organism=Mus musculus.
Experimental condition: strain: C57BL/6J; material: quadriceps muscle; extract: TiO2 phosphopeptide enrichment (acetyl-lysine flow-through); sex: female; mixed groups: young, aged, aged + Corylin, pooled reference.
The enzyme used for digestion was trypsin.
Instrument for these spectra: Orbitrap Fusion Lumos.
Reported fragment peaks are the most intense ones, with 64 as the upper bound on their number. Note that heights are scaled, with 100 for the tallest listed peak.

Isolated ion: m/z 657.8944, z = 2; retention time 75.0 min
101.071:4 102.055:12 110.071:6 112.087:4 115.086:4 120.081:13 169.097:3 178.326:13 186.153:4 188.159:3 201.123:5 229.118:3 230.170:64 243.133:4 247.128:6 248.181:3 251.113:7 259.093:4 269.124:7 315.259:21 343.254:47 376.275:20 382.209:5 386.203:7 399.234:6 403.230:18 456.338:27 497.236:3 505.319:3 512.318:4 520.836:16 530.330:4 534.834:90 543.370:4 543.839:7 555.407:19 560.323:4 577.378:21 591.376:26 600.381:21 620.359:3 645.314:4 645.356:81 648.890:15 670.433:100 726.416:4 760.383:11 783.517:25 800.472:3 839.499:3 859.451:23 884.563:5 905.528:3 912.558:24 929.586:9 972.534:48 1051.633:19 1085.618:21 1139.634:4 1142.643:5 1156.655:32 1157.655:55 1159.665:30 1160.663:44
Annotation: 102.055 E immonium | 112.087 R-NH3 immonium | 229.118 y2-H2O | 230.170 cleaved tag | 243.133 internal LE | 247.128 y2 | 315.259 a1 | 343.254 b1 | 386.203 y3-NH3 | 399.234 internal LER | 403.230 y3 | 456.338 b2 | 512.318 internal LERL | 534.834 b7++ | 555.407 b3 | 591.376 b8++ | 645.356 y5 | 648.890 prec-H2O++ | 670.433 b4 | 760.383 y6 | 783.517 b5 | 859.451 y7 | 884.563 a6 | 912.558 b6 | 972.534 y8 | 1051.633 b7-NH3
Match: [TMT6plex]-ILVDLERLD (99%)
Calculated mass: 1313.7758 Da
Matched intensity: 64%
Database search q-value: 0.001
Protein: Glycogen phosphorylase, muscle form (Pygm, Q9WUB3)
Residues: 353-361
Precursor neutral mass: 1313.774 Da
Termini: one end was not made by the enzyme
Order not shown by the fragments: none